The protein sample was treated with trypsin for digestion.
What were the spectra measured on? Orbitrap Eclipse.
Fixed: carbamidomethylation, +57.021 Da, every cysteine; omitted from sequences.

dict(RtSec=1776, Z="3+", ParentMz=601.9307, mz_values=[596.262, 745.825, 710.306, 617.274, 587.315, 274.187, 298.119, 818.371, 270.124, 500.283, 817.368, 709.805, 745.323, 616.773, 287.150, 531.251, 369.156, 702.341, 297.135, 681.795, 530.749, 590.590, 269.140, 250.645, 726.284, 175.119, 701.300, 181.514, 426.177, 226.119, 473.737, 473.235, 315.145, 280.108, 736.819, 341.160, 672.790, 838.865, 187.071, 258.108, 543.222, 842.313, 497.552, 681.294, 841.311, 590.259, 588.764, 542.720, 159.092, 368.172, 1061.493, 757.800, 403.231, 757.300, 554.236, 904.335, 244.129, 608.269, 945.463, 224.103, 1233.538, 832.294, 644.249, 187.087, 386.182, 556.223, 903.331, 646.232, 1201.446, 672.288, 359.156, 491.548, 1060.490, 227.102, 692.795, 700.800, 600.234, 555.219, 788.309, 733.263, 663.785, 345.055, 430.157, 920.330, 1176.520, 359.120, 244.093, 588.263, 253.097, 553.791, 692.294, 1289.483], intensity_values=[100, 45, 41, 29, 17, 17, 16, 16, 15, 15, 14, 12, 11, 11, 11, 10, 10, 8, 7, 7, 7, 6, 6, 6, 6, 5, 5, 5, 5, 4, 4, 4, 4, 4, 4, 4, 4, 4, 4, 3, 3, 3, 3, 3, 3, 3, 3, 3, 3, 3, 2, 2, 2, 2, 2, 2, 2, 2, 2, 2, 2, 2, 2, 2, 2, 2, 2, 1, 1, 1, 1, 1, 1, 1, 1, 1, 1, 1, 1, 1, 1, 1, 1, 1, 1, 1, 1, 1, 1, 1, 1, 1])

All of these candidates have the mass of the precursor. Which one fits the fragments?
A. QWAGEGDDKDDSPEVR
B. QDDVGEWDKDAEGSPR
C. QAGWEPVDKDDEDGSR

Option A.

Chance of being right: 99%
Peak labels: 175.119 y1 | 274.187 y2 | 403.231 y3 | 500.283 y4 | 250.645 y4 2+ | 587.315 y5 | 702.341 y6 | 817.368 y7 | 945.463 y8 | 473.235 y8 2+ | 1060.490 y9 | 530.749 y9 2+ | 588.263 y10 2+ | 616.773 y11 2+ | 681.294 y12 2+ | 709.805 y13 2+ | 745.323 y14 2+ | 315.145 b2 | 386.182 b3 | 672.288 y12-H2O 2+ | 700.800 y13-H2O 2+ | 297.135 b2-H2O | 298.119 b2-NH3 | 368.172 b3-H2O | 369.156 b3-NH3 | 426.177 b4-NH3 | 554.236 b5-H2O | 555.219 b5-NH3 | 726.284 b7-H2O | 841.311 b8-H2O | 542.720 b10-H2O 2+ | 600.234 b11-H2O 2+ | 287.150 a2 | 187.071 int. GE | 227.102 int. PE | 244.093 int. GEG | 244.129 int. DK | 258.108 int. AGE | 359.120 int. GEGD | 359.156 int. DDK | 159.092 W immonium | 473.737 y8 2+ isotope | 543.222 b10-H2O 2+ isotope | 842.313 b8-H2O isotope